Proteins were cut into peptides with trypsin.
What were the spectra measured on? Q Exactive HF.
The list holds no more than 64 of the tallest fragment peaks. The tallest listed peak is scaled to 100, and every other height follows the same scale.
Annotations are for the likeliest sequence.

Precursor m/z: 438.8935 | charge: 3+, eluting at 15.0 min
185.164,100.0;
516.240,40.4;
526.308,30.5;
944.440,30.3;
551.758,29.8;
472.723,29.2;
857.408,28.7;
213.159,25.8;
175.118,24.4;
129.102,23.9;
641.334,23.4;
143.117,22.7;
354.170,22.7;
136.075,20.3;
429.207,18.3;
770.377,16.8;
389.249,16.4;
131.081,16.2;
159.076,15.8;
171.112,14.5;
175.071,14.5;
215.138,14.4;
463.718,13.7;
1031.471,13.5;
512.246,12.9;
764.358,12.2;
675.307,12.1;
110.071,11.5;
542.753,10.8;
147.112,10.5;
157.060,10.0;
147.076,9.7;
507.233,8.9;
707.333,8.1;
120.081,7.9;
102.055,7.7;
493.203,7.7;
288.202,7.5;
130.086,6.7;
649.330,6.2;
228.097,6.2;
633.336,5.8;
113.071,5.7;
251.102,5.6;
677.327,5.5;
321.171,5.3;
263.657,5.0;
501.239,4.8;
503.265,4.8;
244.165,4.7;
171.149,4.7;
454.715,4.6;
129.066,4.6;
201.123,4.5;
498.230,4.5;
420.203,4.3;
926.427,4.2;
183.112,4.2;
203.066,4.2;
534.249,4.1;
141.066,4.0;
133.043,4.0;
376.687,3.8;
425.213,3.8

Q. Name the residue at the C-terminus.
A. That is arginine (R).

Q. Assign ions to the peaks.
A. 175.118: y1 +R, 288.202: y2 +I, 389.249: y3 +T, 526.308: y4 +H, 263.657: y4^2, 641.334: y5 +D, 321.171: y5^2, 770.377: y6 +E, 857.408: y7 +S, 429.207: y7^2, 944.440: y8 +S, 472.723: y8^2, 1031.471: y9 +S, 516.240: y9^2, 551.758: y10^2 +A, 213.159: b2 +LV, 463.718: b9^2, 376.687: y6-H2O^2, 420.203: y7-H2O^2, 507.233: y9-H2O^2, 542.753: y10-H2O^2, 185.164: a2, 131.081: int(AS-CO), 141.066: int(AS-H2O), 143.117: int(VA-CO), 147.076: int(SS-CO), 157.060: int(SS-H2O), 159.076: int(AS), 171.112: int(VA), 175.071: int(SS), 215.138: int(TI), 102.055: imm(E), 110.071: imm(H)

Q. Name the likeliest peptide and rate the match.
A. LVASSSEDHTIR
Confidence in the match: 0.99
Other candidates: nothing close